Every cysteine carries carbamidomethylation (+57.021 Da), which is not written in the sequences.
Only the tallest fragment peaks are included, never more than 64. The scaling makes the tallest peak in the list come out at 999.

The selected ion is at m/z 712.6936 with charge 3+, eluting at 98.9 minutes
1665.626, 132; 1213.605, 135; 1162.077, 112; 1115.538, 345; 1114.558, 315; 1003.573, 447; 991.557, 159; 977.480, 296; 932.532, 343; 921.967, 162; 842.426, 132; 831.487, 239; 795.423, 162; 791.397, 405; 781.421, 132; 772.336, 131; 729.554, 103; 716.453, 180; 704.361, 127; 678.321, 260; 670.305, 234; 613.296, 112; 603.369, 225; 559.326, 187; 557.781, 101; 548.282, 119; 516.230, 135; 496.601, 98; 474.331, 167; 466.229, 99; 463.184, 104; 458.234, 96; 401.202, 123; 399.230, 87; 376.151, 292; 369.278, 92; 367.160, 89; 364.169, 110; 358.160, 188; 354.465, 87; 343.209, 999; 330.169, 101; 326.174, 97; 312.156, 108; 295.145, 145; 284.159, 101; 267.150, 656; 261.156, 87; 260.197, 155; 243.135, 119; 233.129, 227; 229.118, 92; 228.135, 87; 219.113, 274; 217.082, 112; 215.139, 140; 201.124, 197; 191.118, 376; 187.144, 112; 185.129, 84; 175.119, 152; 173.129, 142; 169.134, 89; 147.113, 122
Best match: FFSAIEDIVHWLGYDPAR [confident, 99%]
Elemental formula: C102H142N24O27 | Monoisotopic mass: 2135.0476 Da | Precursor mass error: +5.3 ppm | Cleavages seen: 10 of 17 | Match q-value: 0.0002 | Observed mass: 2135.059 Da | Order not fixed by the main ion series: S3-A4, I5-I8, G13-Y14, P16-A17
Peak labels: 175.119 = y1, 343.209 = y3, 458.234 = y4, 678.321 = y6, 791.397 = y7, 977.480 = y8, 1114.558 = y9, 557.781 = y9 2+, 1213.605 = y10, 842.426 = y14 2+, 295.145 = b2, 364.169 = b3-H2O, 548.282 = b5-H2O, 267.150 = a2, 358.160 = int(IED), 376.151 = int(YDP), 401.202 = int(SAIE)
Probable second peptide in the scan: AFIGGLPYDSIATDIETILK (3+, m/z 713.06): 147.113 = y1, 219.113 = b2, 260.197 = y2, 474.331 = y4, 559.326 = b6, 603.369 = y5, 716.453 = y6, 831.487 = y7, 932.532 = y8, 1003.573 = y9

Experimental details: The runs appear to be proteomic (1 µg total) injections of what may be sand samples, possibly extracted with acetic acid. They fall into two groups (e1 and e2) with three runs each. Proteins were cut into peptides with trypsin. Tandem mass spectra were obtained by HCD.